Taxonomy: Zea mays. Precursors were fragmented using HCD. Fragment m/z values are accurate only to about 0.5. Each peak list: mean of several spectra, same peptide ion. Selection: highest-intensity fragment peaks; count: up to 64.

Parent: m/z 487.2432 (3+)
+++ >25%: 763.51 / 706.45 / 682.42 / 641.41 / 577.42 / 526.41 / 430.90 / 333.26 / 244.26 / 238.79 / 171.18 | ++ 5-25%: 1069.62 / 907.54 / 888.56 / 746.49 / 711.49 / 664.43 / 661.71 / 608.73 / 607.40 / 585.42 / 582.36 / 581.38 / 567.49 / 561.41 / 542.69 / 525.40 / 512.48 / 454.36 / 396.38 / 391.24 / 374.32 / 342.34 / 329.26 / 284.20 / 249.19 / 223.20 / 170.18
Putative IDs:
#1 HRPLWESYM(ox)PK [98%]
Modifications: oxidation on M9 | Formula: C67H98N18O17S | Calculated monoisotopic mass: 1458.7078 Da | Matched intensity: 28% | Backbone bonds with an ion: 4 of 10 | Order not shown by the fragments: R2-E6, S7-Y8, P10-K11
Matched peaks:
mz,ion
244.26,y2
374.32,b3-NH3 or y3-NH3
391.24,y3
526.41,b8-H2O 2+ or y8-H2O 2+
608.73,b9 2+
641.41,y5
661.71,y10 2+
888.56,b7-H2O
1069.62,y8 or b8